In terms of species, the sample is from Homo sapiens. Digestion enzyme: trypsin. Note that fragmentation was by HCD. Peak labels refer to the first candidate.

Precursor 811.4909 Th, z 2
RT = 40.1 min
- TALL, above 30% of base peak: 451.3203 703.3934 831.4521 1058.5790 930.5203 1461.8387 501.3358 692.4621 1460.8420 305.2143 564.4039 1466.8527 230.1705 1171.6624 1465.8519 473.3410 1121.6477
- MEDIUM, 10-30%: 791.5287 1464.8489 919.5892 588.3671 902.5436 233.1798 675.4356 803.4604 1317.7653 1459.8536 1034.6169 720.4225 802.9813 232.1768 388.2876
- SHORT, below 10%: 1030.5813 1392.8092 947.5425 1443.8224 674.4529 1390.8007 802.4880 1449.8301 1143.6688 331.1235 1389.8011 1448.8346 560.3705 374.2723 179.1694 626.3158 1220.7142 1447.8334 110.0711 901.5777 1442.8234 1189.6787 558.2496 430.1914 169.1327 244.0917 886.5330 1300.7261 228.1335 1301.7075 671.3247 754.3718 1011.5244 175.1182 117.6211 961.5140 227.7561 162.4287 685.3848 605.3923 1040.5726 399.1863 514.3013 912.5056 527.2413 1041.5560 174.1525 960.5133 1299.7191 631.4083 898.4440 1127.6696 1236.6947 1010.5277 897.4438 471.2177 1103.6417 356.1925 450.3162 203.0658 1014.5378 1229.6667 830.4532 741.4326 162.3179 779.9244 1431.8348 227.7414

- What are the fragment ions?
  451.3203 is y1+ +K(+304.21), 564.4039 is y2+ +I, 692.4621 is y3+ +Q, 791.5287 is y4+ +V, 919.5892 is y5+ +Q, 1034.6169 is y6+ +D, 1121.6477 is y7+ +S, 1220.7142 is y8+ +V, 501.3358 is b2+ +(+304.21)-PV, 588.3671 is b3+ +S, 703.3934 is b4+ +D, 831.4521 is b5+ +Q, 930.5203 is b6+ +V, 1058.5790 is b7+ +Q, 1171.6624 is b8+ +I, 674.4529 is y3-H2O+, 675.4356 is y3-NH3+, 1103.6417 is y7-H2O+, 685.3848 is b4-H2O+, 912.5056 is b6-H2O+, 1040.5726 is b7-H2O+, 1041.5560 is b7-NH3+, 374.2723 is a1+, 473.3410 is a2+, 560.3705 is a3+, 803.4604 is a5+, 1030.5813 is a7+, 1143.6688 is a8+, 802.4880 is parent-H2O++, 802.9813 is parent-NH3++, 203.0658 is internal-SD, 228.1335 is internal-QV, 244.0917 is internal-DQ, 331.1235 is internal-SDQ, 356.1925 is internal-QVQ, 430.1914 is internal-VSDQ, 471.2177 is internal-DQVQ, 305.2143 is cleaved tag

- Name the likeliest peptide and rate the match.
  (+304.21)-PVSDQVQIK(+304.21)
Certainty: firm, 99%
Could also be: -

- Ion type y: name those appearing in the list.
  y1, y2, y3, y4, y5, y6, y7 and y8.

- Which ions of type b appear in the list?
  b2, b3, b4, b5, b6, b7 and b8.

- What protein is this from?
  PAT complex subunit CCDC47 (CCDC47, Q96A33), residues 240 to 248.